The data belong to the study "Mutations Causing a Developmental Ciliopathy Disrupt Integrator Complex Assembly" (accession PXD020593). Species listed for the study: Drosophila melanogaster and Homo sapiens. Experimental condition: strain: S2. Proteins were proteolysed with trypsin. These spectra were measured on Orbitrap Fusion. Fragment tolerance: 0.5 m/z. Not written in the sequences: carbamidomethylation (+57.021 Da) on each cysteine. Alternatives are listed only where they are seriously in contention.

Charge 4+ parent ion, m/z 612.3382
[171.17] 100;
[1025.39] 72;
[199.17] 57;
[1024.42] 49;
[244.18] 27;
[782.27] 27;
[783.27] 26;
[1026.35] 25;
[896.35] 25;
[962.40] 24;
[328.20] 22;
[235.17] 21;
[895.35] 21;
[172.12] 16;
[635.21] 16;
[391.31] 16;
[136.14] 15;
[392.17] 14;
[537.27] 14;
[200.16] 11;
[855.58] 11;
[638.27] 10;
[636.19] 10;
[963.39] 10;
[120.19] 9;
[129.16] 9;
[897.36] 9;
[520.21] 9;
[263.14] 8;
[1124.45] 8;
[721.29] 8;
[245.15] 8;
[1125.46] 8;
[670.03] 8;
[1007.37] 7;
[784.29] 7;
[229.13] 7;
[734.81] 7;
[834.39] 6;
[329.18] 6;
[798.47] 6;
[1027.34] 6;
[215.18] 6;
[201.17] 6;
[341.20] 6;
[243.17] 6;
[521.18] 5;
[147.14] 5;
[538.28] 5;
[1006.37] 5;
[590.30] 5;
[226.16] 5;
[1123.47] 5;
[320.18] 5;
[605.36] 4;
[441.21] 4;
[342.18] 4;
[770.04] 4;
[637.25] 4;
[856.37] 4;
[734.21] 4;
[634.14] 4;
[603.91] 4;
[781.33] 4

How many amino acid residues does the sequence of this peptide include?
Peptide length = 22 residues.

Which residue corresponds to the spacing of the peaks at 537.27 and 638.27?
A gap of 101.00 fits threonine (T), residue mass 101.05.

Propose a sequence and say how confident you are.
KIIEELRDVLEEAGNVTPVHGK (99%)

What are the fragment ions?
- 129.16: y1-H2O+
- 147.14: y1+
- 171.17: y3++
- 341.20: y3+
- 520.21: y5-NH3+
- 537.27: y5+
- 538.28: y5+ isotope
- 605.36: b10++
- 638.27: y6+
- 770.04: b13++
- 798.47: b14++
- 834.39: y8-NH3+
- 855.58: b15++

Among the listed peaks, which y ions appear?
y1, y3, y5 and y6.